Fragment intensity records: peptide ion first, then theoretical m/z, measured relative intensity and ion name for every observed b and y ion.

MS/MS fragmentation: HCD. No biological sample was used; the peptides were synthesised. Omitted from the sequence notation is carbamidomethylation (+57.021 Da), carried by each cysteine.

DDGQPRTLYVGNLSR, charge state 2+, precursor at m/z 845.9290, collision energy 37
(175.119, 237) y1
(231.061, 127) b2
(262.151, 45) y2
(288.083, 49) b3
(375.235, 28) y3
(416.141, 35) b4
(442.217, 9) b8++
(489.278, 14) y4
(546.299, 119) y5
(589.836, 9) y10++
(601.794, 10) b11++
(638.362, 145) y11++
(645.368, 100) y6
(669.295, 29) b6
(702.391, 18) y12++
(730.902, 999) y13++
(770.343, 13) b7
(788.416, 313) y14++
(808.431, 142) y7
(883.427, 41) b8
(921.515, 94) y8
(1022.563, 146) y9
(1046.490, 64) b9
(1145.559, 29) b10
(1202.580, 45) b11
(1316.623, 46) b12

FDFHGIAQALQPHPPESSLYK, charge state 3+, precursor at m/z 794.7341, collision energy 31
(147.113, 268) y1
(263.103, 69) b2
(274.119, 203) b4++
(310.176, 155) y2
(460.740, 142) y8++
(494.238, 81) b9++
(547.230, 155) b4
(577.796, 154) y10++
(604.251, 157) b5
(663.336, 52) b12++
(698.367, 68) y12++
(717.336, 222) b6
(726.367, 51) y6
(731.865, 155) b13++
(788.373, 99) b7
(823.420, 146) y7
(833.433, 320) y15++
(889.975, 54) y16++
(916.431, 78) b8
(918.486, 507) y17++
(920.472, 999) y8
(980.471, 109) b18++
(987.468, 275) b9
(1037.013, 108) b19++
(1057.531, 104) y9
(1060.550, 83) y19++
(1100.552, 197) b10
(1154.584, 334) y10
(1228.611, 224) b11

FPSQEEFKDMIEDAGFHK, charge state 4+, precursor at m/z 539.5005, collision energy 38
(147.113, 291) y1
(187.104, 24) y5+++
(216.124, 36) y3++
(244.634, 96) y4++
(245.128, 358) b2
(280.153, 299) y5++
(284.172, 999) y2
(332.160, 81) b3
(337.666, 82) y6++
(460.219, 142) b4
(488.262, 995) y4
(497.237, 17) b8++
(524.250, 15) y9++
(554.751, 546) b9++
(559.299, 761) y5
(581.763, 45) y10++
(589.262, 201) b5
(620.271, 134) b10++
(645.811, 63) y11++
(674.326, 679) y6
(676.813, 18) b11++
(718.304, 233) b6
(803.368, 501) y7
(848.388, 83) y14++
(865.373, 205) b7
(916.452, 190) y8
(993.468, 55) b8
(1047.493, 93) y9
(1108.495, 105) b9
(1162.520, 139) y10
(1239.535, 20) b10
(1290.615, 19) y11

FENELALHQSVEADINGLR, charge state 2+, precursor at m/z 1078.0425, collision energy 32
(175.119, 225) y1
(277.118, 250) b2
(520.204, 196) b4
(572.352, 634) y5
(633.288, 220) b5
(669.842, 392) y12++
(704.325, 225) b6
(954.468, 299) b8
(986.527, 177) y9
(1073.559, 616) y10
(1201.617, 770) y11
(1338.676, 999) y12
(1451.760, 498) y13

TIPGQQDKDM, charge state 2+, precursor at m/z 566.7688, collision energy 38
(150.058, 273) y1
(215.139, 342) b2
(265.085, 282) y2
(393.180, 292) y3
(459.703, 999) y8++
(508.207, 228) y4
(636.266, 163) y5
(764.324, 70) y6
(821.346, 548) y7
(918.399, 840) y8

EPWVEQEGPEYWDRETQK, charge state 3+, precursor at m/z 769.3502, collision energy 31
(147.113, 175) y1
(227.103, 205) b2
(275.171, 82) y2
(331.185, 25) y5++
(376.219, 110) y3
(413.182, 96) b3
(481.738, 24) y7++
(505.262, 33) y4
(512.250, 38) b4
(563.270, 95) y8++
(661.363, 247) y5
(676.318, 208) y10++
(704.828, 779) y11++
(776.390, 173) y6
(833.379, 347) y13++
(897.900, 919) y14++
(898.394, 999) b7
(947.434, 499) y15++
(955.416, 22) b8
(962.469, 276) y7
(1040.474, 213) y16++
(1125.532, 179) y8
(1254.575, 35) y9
(1351.628, 127) y10
(1408.649, 181) y11
(1537.692, 67) y12

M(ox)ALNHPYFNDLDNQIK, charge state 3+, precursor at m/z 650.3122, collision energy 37
(147.113, 653) y1
(219.080, 608) b2
(260.197, 555) y2
(292.136, 58) b5++
(332.164, 312) b3
(365.708, 21) y6++
(388.255, 179) y3
(422.195, 58) b7++
(446.207, 430) b4
(502.298, 723) y4
(583.266, 460) b5
(610.264, 98) b10++
(617.325, 999) y5
(635.309, 48) y10++
(680.318, 48) b6
(683.836, 119) y11++
(730.409, 542) y6
(752.365, 86) y12++
(843.382, 120) b7
(845.436, 346) y7
(901.447, 21) y15++
(959.479, 356) y8
(990.450, 48) b8
(1106.548, 349) y9
(1219.520, 57) b10
(1269.611, 126) y10
(1332.604, 31) b11
(1366.664, 284) y11

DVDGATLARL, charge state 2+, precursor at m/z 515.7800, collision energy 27
(132.102, 14) y1
(215.103, 410) b2
(287.190, 6) y5++
(288.203, 43) y2
(322.708, 6) y6++
(330.130, 110) b3
(359.240, 133) y3
(387.151, 56) b4
(408.732, 21) y8++
(450.233, 10) b9++
(458.188, 54) b5
(458.267, 8) y9++
(472.324, 146) y4
(559.236, 22) b6
(573.372, 424) y5
(644.409, 101) y6
(672.320, 6) b7
(701.430, 333) y7
(743.357, 2) b8
(816.457, 999) y8
(899.458, 11) b9

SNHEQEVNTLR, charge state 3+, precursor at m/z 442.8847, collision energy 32
(175.119, 999) y1
(288.203, 145) y2
(298.625, 96) b5++
(339.141, 189) b3
(363.146, 141) b6++
(389.251, 104) y3
(468.184, 423) b4
(503.294, 649) y4
(596.242, 649) b5
(602.362, 92) y5
(725.285, 975) b6

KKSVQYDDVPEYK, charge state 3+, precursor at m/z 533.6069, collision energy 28
(129.102, 84) b2++
(147.113, 51) y1
(222.152, 7) b4++
(257.197, 27) b2
(268.639, 209) y4++
(286.182, 31) b5++
(310.176, 315) y2
(318.174, 21) y5++
(344.229, 7) b3
(367.713, 49) b6++
(375.687, 2) y6++
(425.227, 170) b7++
(433.201, 8) y7++
(439.219, 31) y3
(443.298, 34) b4
(482.740, 258) b8++
(514.732, 51) y8++
(532.275, 115) b9++
(536.271, 999) y4
(571.356, 102) b5
(578.761, 8) y9++
(580.801, 13) b10++
(628.296, 4) y10++
(635.340, 129) y5
(645.322, 62) b11++
(726.854, 11) b12++
(734.420, 19) b6
(735.859, 32) y12++
(750.367, 213) y6
(849.446, 11) b7
(865.394, 204) y7
(964.473, 70) b8
(1028.457, 124) y8
(1063.542, 40) b9
(1156.516, 3) y9
(1289.637, 3) b11

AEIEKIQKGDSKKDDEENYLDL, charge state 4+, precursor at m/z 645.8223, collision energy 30
(132.102, 628) y1
(201.087, 392) b2
(247.129, 999) y2
(314.171, 78) b3
(360.213, 29) y3
(443.214, 53) b4
(499.287, 17) b9++
(523.276, 6) y4
(556.801, 77) b10++
(562.628, 8) b15+++
(571.309, 16) b5
(600.317, 7) b11++
(605.643, 8) b16+++
(637.319, 6) y5
(648.657, 73) b17+++
(664.364, 19) b12++
(684.393, 48) b6
(686.671, 667) b18+++
(691.328, 7) y11++
(713.359, 16) y18+++
(728.412, 8) b13++
(741.026, 839) b19+++
(778.720, 209) b20+++
(785.925, 15) b14++
(794.067, 16) y20+++
(812.451, 39) b7
(817.062, 331) b21+++
(843.439, 44) b15++
(907.960, 25) b16++
(972.481, 58) b17++
(1029.503, 159) b18++
(1111.035, 112) b19++

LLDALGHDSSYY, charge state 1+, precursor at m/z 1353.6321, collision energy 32
(342.202, 252) b3
(413.239, 415) b4
(526.324, 95) b5
(583.345, 127) b6
(720.404, 519) b7
(771.294, 767) y6
(828.316, 933) y7
(835.431, 999) b8
(922.463, 595) b9
(941.400, 220) y8
(1009.495, 433) b10
(1012.437, 294) y9
(1127.464, 161) y10
(1172.558, 240) b11

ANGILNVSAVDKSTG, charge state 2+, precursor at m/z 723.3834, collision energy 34
(177.087, 61) y2
(186.087, 242) b2
(243.109, 999) b3
(356.193, 249) b4
(392.214, 266) y4
(507.241, 279) y5
(606.309, 151) y6
(677.346, 172) y7
(682.388, 172) b7
(764.378, 309) y8
(863.447, 152) y9
(977.490, 201) y10
(1090.574, 240) y11